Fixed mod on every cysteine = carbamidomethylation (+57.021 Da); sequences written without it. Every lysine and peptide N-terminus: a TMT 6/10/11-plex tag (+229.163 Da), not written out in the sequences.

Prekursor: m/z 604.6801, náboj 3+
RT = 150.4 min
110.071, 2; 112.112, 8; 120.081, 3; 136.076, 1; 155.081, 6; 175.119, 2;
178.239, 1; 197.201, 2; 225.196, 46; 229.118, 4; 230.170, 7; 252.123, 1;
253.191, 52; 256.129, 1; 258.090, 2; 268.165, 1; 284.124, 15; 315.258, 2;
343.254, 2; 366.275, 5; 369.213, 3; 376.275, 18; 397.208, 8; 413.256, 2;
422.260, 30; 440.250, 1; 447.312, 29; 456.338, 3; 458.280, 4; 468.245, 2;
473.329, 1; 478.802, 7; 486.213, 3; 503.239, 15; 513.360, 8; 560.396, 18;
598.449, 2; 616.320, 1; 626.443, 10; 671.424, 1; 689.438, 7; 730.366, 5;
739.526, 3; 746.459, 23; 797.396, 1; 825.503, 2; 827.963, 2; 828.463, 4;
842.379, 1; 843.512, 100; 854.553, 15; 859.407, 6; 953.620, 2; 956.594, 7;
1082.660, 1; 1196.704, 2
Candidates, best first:
- LLGILDVENIPCAR: 99%
Molecular formula: C77[13C]4H139N20[15N]O23S
Mass error: +0.4 ppm
Matched intensity: 18%
Cleavages seen: 11 of 13
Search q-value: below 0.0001
Organism: Felis catus
Measured neutral mass: 1811.018 Da
Fragment ions:
m/z 175.119: y1
m/z 230.170: intact tag
m/z 252.123: y4²⁺
m/z 315.258: a1
m/z 343.254: b1
m/z 456.338: b2
m/z 486.213: y4-NH3
m/z 503.239: y4
m/z 513.360: b3
m/z 598.449: a4
m/z 616.320: y5
m/z 626.443: b4
m/z 730.366: y6
m/z 739.526: b5
m/z 842.379: y7-NH3
m/z 854.553: b6
m/z 859.407: y7
m/z 953.620: b7
m/z 1082.660: b8
m/z 1196.704: b9

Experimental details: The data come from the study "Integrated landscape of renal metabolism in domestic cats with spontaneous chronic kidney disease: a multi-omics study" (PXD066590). The sample comes from Felis catus. Recorded for this sample: material: kidney medulla. Digest: trypsin. Data were collected on Orbitrap Fusion Lumos.